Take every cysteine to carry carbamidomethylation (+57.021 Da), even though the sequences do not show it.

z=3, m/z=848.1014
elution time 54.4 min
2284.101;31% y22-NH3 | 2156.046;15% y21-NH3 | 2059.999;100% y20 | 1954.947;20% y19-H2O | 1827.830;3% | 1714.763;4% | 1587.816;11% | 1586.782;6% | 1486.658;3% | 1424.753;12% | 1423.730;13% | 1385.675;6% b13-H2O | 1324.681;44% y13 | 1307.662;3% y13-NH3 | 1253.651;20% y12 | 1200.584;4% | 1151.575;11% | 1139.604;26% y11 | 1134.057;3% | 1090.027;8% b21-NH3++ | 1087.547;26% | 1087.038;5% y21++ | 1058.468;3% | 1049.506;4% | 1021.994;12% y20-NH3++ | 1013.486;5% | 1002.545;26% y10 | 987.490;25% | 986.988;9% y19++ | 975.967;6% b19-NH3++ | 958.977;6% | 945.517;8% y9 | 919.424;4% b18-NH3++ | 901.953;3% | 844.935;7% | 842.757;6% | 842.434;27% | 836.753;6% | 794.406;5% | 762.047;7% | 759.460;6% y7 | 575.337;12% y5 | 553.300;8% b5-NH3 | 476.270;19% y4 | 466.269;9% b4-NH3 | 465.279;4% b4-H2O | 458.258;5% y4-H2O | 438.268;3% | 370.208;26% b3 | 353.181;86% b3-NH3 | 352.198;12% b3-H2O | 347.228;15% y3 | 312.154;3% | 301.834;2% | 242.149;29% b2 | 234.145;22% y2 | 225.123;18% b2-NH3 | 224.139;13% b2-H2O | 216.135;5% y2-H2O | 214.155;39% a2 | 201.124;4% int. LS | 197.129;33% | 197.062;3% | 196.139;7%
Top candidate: QLQLSGNNTYVANHGGEALVELSK
ID confidence: high
Elemental formula: C109H176N32O38 | Monoisotopic mass: 2541.2823 Da | Intensity explained: 73% | Protein's organism: Sordaria macrospora | Residues the ladder does not order: Q1-L2, G6-V11, G16-E17, A18-L19, S23-K24

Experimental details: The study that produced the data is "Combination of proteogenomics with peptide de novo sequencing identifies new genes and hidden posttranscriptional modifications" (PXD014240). Organism of origin: Sordaria macrospora. The sample: strain: R19027 (wild type); genotype: wild type; genome: PRJNA391581; material: mycelium; time: 7 days; medium: BMM liquid medium; method: trypsin digestion, pH 8. Cleavage enzyme: trypsin.